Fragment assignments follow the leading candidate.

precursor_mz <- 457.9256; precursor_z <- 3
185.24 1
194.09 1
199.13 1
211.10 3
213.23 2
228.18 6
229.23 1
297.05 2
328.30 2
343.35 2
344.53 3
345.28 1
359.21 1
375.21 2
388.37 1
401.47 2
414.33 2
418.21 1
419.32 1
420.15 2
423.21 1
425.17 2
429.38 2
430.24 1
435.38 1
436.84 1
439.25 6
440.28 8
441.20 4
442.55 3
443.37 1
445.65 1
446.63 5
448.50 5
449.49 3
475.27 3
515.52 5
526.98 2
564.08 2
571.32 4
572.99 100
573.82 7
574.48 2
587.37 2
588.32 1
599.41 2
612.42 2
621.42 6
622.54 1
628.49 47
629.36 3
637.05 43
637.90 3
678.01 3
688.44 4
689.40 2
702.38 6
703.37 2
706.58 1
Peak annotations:
ion	m/z
y9++	572.99
y10++	637.05
b4-H2O	440.28
b2	228.18
y8++	515.52
y5	688.44
b5	571.32
b2-NH3	211.10
y5 iso1	689.40
Rank 1: VQDDILNWLKK
Match confidence: almost certain
Modified residues: none
Elemental formula: C63H102N16O18
Monoisotopic mass: 1370.7558 Da
Precursor mass error: -0.6 ppm
Bonds covered: 5 of 10
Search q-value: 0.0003
Source protein: Serine aminopeptidase S33 domain-containing protein (A0A8W8LNE1)
Species: Magallana gigas
Measured neutral mass: 1370.755 Da
Residues whose order the peaks leave open: D4-I5, N7-K11

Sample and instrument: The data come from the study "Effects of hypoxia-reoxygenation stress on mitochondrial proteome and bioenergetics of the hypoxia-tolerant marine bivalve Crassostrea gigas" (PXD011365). This sample is of Magallana gigas origin. Sample details: material: gill mitochondria; extract: phosphoprotein-enriched mitochondrial proteins. Enzymatic digestion was performed using trypsin. Note that fragmentation was by CID. Fragments were measured at unit resolution, so match them within 0.5 m/z.